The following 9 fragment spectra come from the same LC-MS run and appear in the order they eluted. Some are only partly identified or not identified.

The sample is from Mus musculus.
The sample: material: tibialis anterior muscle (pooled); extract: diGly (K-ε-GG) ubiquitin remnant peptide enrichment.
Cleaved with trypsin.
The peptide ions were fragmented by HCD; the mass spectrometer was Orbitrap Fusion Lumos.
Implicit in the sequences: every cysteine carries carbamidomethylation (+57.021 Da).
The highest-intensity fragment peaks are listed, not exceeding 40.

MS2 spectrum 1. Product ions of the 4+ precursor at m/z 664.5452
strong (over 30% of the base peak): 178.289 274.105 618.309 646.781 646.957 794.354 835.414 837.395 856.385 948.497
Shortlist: {"SGENEAQKEDSEDTGELSESQEKK as its M+1 isotope": "90%"}
Elemental formula: C104H168N30O51
Calculated mass: 2653.1475 Da
Explained intensity: 76%
Protein match: SH3 domain-binding glutamic acid-rich protein (Sh3bgr, Q9WUZ7)
Location: 136-159
Marked peaks: b3 at 274.105; y11^2 at 618.309; y17^3 at 646.957; y21^3 at 794.354; y7 at 835.414; y23^3 at 856.385; y8 at 948.497

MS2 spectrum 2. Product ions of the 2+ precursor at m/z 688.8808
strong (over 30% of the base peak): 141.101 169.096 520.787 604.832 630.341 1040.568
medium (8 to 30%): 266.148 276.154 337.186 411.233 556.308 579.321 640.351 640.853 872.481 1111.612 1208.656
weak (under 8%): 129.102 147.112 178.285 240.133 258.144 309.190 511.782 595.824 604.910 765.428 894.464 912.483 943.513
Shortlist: {"PAPAPAK[+114.0429]PKEEK": "98%"}
Elemental formula: C61H101N17O19
Calculated mass: 1375.7460 Da
Explained intensity: 96%
Protein match: Myosin light chain 1/3, skeletal muscle isoform (Myl1, P05977)
Location: 20-31
Marked peaks: y1-H2O at 129.102; a2 at 141.101; y1 at 147.112; b2 at 169.096; APA internal at 240.133; y2-H2O at 258.144; b3 at 266.148; y2 at 276.154; a4 at 309.190; b4 at 337.186; PAK[+114.0429] internal at 411.233; y8-H2O^2 at 511.782; y8^2 at 520.787; y9^2 at 556.308; PAPAK[+114.0429] internal at 579.321; y10-H2O^2 at 595.824; y10^2 at 604.832; y5 at 630.341; y11^2 at 640.351; y11^2 iso1 at 640.853; y6 at 872.481; y7 at 943.513; y8 at 1040.568; y9 at 1111.612; y10 at 1208.656

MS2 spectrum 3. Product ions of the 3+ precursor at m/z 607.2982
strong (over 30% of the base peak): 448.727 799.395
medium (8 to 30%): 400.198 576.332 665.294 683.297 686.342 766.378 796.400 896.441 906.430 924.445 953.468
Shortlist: not identified

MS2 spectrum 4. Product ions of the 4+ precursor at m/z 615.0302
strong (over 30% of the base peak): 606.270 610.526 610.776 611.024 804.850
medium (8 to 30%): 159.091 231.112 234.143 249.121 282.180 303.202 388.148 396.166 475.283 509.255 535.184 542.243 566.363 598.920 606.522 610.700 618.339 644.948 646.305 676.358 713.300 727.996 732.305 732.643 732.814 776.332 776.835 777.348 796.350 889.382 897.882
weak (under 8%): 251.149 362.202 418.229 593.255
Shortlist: {"QFHLHWGSSD[-18.0106]DHGSEHTVDGVK": "10%", "QFHLHWGSSDD[-18.0106]HGSEHTVDGVK": "10%", "QFHLHWGSSDDHGS[-18.0106]EHTVDGVK": "5%", "QFHLHWGSS[-18.0106]DDHGSEHTVDGVK": "5%", "something else": "70%"}
Marked peaks (best match): W immonium at 159.091; HL internal at 251.149; y3 at 303.202; b3-NH3 at 396.166; y4 at 418.229; b4-NH3 at 509.255; y17^3 at 598.920; parent-H2O^4 at 610.526; parent-NH3^4 at 610.776; parent-NH3^4 iso1 at 611.024; y6 at 618.339; b5-NH3 at 646.305; y20^3 at 727.996; y14^2 at 732.814; y15^2 at 776.332; y15^2 iso1 at 776.835; y16-NH3^2 at 796.350; y16^2 at 804.850; y17-NH3^2 at 889.382; y17^2 at 897.882

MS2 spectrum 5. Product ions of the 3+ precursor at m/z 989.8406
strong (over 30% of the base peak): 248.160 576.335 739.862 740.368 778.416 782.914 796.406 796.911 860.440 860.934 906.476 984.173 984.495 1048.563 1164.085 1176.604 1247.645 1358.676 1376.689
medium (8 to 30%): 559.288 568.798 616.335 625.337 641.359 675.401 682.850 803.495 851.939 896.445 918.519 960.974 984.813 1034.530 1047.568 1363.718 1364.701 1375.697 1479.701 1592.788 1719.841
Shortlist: {"KALQEAHQQ[+0.9840]TLDDLQAEEDKVNTLTK": "30%", "KALQEAHQQTLDDLQAEEDKVNTLTK as its M+1 isotope": "25%", "something else": "45%"}
Marked peaks (best match): y2 at 248.160; b10^2 at 568.798; y5 at 576.335; b11-H2O^2 at 616.335; b11^2 at 625.337; b6 at 641.359; y6 at 675.401; b12^2 at 682.850; b13^2 at 740.368; b7 at 778.416; b14^2 at 796.911; y7 at 803.495; b15-H2O^2 at 851.939; b15^2 at 860.934; b16^2 at 896.445; b8 at 906.476; y8 at 918.519; b17^2 at 960.974; parent-NH3^3 at 984.173; y9 at 1047.568; y20^2 at 1164.085; y10 at 1176.604; y11 at 1247.645; y12-NH3 at 1358.676; b12 at 1364.701; y12 at 1375.697; y12 iso1 at 1376.689; b13 at 1479.701; b14 at 1592.788

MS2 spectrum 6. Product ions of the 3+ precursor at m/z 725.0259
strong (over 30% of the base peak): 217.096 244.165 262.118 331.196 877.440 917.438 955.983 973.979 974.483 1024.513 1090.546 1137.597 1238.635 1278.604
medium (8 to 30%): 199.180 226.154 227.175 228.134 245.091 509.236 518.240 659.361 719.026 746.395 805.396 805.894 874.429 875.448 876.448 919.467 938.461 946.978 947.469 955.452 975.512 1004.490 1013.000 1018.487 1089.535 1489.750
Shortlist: {"NCLVGENFTIKIADFGMSR as its M+1 isotope": "40%", "HSANPNPRLHMPM[+15.9949]NRNNR as its M+1 isotope": "15%", "something else": "45%"}
Marked peaks (best match): y4-NH3^2 at 217.096; parent-NH3^3 at 719.026; y14-H2O^2 at 805.894; y9 at 1024.513; y10 at 1137.597; y11 at 1238.635

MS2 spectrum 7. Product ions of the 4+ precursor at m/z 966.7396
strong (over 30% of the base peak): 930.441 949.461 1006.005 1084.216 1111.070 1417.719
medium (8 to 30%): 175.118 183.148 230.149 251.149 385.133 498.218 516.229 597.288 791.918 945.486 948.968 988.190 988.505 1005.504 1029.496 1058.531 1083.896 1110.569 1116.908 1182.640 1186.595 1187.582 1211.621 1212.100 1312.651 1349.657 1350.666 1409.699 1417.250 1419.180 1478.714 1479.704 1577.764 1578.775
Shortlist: {"ESADLVWTKPLSDGGSPILGYVVEYQ[+0.9840]KPGTAQWDR": "65%", "ESADLVWTKPLSDGGSPILGYVVEYQKPGTAQWDR as its M+1 isotope": "10%", "something else": "25%"}
Marked peaks (best match): y1 at 175.118; b4-H2O at 385.133; b5-H2O at 498.218; b5 at 516.229; b6-H2O at 597.288; y8 at 930.441; y26^3 at 945.486; y16^2 at 949.461; y27^3 at 988.190; y17^2 at 1006.005; y9 at 1058.531; y29^3 at 1083.896; b10-NH3 at 1110.569; y19^2 at 1111.070; y30^3 at 1116.908; y10 at 1187.582; y22^2 at 1211.621; y24^2 at 1312.651; y11 at 1350.666; y26^2 at 1417.719; y12 at 1479.704; y13 at 1578.775

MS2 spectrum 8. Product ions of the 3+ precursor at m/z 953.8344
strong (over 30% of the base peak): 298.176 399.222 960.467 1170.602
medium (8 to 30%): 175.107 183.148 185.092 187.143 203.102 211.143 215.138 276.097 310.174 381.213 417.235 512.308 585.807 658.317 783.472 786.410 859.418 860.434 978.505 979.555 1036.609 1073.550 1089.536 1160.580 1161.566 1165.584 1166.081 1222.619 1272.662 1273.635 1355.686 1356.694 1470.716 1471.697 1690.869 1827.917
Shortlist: {"TTITIGW[+31.9898]VKPLFDGGAPITGYTVEYK": "85%", "something else": "15%"}
Elemental formula: C134H203N29O40
Calculated mass: 2858.4742 Da
Explained intensity: 75%
Protein match: Titin (Ttn, A2ASS6)
Location: 27887-27912
Marked peaks: a2 at 175.107; PL-CO internal at 183.148; b2-H2O at 185.092; TI-CO internal at 187.143; b2 at 203.102; PL internal at 211.143; TI internal at 215.138; GW[+31.9898] internal at 276.097; b3-H2O at 298.176; y2 at 310.174; b4-H2O at 399.222; b4 at 417.235; b5-H2O at 512.308; y10^2 at 585.807; y7 at 859.418; y8 at 960.467; y18^2 at 978.505; y9 at 1073.550; y21^2 at 1165.584; y21^2 iso1 at 1166.081; y10 at 1170.602; y23^2 at 1272.662; y13 at 1355.686; y13 iso1 at 1356.694; y14 at 1470.716; y17 at 1827.917

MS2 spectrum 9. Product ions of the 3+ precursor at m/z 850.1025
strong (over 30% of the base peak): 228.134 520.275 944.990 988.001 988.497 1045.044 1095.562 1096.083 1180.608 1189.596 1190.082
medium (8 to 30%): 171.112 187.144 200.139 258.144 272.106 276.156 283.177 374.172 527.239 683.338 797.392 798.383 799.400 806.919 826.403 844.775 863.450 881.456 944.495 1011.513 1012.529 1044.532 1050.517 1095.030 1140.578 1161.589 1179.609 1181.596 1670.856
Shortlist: unknown